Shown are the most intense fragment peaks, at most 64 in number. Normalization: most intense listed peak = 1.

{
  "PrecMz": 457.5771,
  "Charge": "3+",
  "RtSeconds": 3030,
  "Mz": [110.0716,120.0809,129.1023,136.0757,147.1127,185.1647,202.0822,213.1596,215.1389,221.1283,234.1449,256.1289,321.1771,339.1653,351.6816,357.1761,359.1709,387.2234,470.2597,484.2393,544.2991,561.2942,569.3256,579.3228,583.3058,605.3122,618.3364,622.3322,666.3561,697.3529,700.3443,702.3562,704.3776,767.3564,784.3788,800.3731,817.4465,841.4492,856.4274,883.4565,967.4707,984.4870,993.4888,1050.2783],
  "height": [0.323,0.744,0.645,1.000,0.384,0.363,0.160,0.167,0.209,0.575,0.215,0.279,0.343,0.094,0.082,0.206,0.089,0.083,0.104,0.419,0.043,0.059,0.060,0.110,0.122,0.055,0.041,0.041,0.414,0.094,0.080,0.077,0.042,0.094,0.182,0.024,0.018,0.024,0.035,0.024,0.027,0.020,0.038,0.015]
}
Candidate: SSVLTVSNVYSSK 0.99
Elemental formula: C59H99N15O22; Theoretical neutral mass: 1369.7089 Da; Precursor mass error: +0.4 ppm; Explained intensity: 61%; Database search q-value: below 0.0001; Observed mass: 1369.709 Da
Ion assignments: 129.1023 y1-H2O, 136.0757 imm(Y), 147.1127 y1, 185.1647 int(VL-CO), 202.0822 int(SN), 213.1596 int(VL), 215.1389 int(LT), 234.1449 y2, 256.1289 b3-H2O, 321.1771 y3, 387.2234 b4, 470.2597 b5-H2O, 484.2393 y4, 569.3256 b6-H2O, 583.3058 y5, 697.3529 y6, 767.3564 y7-NH3, 784.3788 y7, 883.4565 y8, 967.4707 y9-NH3, 984.4870 y9

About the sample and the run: Species of origin: Mus musculus. Conditions of this sample: material: nuclear extract; extract: GFP-trap immunoprecipitate. The proteins underwent trypsin digestion. Precursors were fragmented using HCD; instrument: Q Exactive HF-X.